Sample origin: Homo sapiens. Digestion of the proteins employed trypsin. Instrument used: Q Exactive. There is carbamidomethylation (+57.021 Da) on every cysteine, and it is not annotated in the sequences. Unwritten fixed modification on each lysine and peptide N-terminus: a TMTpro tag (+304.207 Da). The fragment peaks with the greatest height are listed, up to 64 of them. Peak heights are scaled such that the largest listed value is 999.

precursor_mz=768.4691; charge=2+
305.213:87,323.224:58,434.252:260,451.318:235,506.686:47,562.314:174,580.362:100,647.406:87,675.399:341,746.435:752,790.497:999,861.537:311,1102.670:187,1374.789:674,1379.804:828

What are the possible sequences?
1. EQLAPLEK - confident

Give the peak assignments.
tag ion 305.213 | b1 434.252 | y1 451.318 | b2 562.314 | y2 580.362 | a3 647.406 | b3 675.399 | b4 746.435 | y4 790.497 | y5 861.537 | y7 1102.670

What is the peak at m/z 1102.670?
m/z 1102.670 is assigned as y7, that is, the last 7 residues (QLAPLEK), charge 1+.